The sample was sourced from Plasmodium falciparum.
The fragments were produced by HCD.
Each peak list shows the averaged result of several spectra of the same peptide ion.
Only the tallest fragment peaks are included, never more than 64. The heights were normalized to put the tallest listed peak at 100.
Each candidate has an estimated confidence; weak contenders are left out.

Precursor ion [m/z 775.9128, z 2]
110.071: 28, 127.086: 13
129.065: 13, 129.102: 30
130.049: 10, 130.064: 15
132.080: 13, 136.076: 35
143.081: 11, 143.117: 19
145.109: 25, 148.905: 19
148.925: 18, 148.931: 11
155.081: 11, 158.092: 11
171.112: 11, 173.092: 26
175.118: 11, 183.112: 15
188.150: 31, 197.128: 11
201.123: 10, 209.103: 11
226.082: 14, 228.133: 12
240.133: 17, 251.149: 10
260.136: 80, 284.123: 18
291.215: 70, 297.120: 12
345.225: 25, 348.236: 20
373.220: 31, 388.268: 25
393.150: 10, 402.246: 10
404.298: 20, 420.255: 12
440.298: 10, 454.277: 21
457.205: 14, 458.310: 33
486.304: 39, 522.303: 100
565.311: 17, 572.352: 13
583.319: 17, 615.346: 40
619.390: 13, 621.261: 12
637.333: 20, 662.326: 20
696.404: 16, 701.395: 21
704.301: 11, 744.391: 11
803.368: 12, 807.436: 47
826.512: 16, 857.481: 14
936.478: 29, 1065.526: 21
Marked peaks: 145.11: tag ion, 158.09: y1-NH3, 175.12: y1, 260.14: b1, 345.23: a2, 373.22: b2, 458.31: a3, 486.30: b3, 522.30: y4, 615.35: b4, 637.33: y5, 744.39: b5, 807.44: y7, 936.48: y8, 1065.53: y9
Best match: [iTRAQ4plex]-DIIEEGLDFLSR [0.99]
Modified residues: an iTRAQ 4-plex tag on the N-terminus | Chemical formula: C66[13C]3H111N16[15N]O23 | Backbone bonds with an ion: 8 of 11